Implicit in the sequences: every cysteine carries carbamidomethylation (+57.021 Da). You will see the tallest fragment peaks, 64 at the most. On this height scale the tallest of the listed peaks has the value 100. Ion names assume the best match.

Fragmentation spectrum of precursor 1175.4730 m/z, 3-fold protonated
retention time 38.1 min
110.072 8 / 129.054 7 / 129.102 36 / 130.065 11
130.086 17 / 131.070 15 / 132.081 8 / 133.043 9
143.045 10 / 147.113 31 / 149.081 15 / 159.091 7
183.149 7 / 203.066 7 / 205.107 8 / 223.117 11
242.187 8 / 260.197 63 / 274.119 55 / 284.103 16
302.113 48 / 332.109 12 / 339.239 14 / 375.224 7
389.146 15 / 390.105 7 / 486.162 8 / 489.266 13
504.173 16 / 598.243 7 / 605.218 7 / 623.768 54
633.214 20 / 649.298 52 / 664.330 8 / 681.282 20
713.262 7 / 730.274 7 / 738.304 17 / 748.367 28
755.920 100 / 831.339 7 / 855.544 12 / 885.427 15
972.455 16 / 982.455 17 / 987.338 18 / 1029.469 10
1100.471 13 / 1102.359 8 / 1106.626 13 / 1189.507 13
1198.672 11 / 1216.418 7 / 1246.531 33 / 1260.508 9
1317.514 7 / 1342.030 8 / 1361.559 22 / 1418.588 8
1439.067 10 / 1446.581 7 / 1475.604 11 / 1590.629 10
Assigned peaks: y1 +K = 147.113, y2 +L = 260.197, y3 +D = 375.224, y4 +N = 489.266, y5 +C = 649.298, y6 +V = 748.367, y7 +H = 885.427, y8 +S = 972.455, y10 +GC = 1189.507, y11 +G = 1246.531, y11++ = 623.768, y12 +N(deam) = 1361.559, y12++ = 681.282, y13 +N = 1475.604, y13++ = 738.304, y14 +D = 1590.629, b2 +DW = 302.113, b3 +S = 389.146, b4 +D = 504.173, b5 +E = 633.214, b6 +P = 730.274, b10 = 1260.508, b12 +GT = 1418.588, b14++ +NE = 831.339, y1-H2O = 129.102, y1-NH3 = 130.086, y2-H2O = 242.187, b2-H2O = 284.103, b4-H2O = 486.162, a2 = 274.119, a5 = 605.218, internal SD = 203.066, internal SDE = 332.109, internal PIK = 339.239, internal CND = 390.105, imm H = 110.072, imm C(cam) = 133.043, imm W = 159.091
Putative peptide: DWSDEPIKECGTNECLDNN(deam)GGCSHVCNDLK - 99%
Elemental formula: C140H214N42O57S4 | Precursor error: -1.4 ppm | Taxon: Homo sapiens | Observed mass: 3523.397 Da | Order not shown by the fragments: D1-W2, I7-C10, G11-T12, N13-E14, C15-L16, G21-C22

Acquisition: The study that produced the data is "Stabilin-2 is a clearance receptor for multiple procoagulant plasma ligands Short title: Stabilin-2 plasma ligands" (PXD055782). Derived from Homo sapiens. Experimental condition: material: cultured cells incubated with human plasma; treatment: human plasma and biotin (TurboID proximity labeling); extract: streptavidin pull-down of biotinylated proteins. Proteins were subjected to digestion with trypsin. The peptide ions were fragmented by HCD; the mass spectrometer was Q Exactive.